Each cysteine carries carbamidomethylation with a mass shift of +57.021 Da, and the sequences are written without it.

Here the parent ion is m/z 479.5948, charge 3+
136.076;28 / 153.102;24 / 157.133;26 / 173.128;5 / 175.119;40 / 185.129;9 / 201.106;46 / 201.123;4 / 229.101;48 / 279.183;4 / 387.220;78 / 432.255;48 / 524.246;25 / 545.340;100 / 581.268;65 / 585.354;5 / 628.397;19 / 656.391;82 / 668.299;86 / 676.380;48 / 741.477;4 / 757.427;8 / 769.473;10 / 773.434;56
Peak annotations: y6 668.299; b6 656.391; b3 387.220; y5 581.268; y1 175.119; Imm-Y 136.076; AL-CO internal 157.133; y4 524.246; a6 628.397; b7 769.473; AL internal 185.129; b5 585.354; LS-CO internal 173.128; LS internal 201.123; a7 741.477
Best hit: VMRVVALSGGYER, 0.99
Monoisotopic mass: 1435.7606 Da
Matched intensity: 56%
Backbone bonds with an ion: 7 of 12
Order not shown by the fragments: V1-R3, G10-E12

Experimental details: Peptides were generated by digestion with trypsin. Acquired on Q Exactive.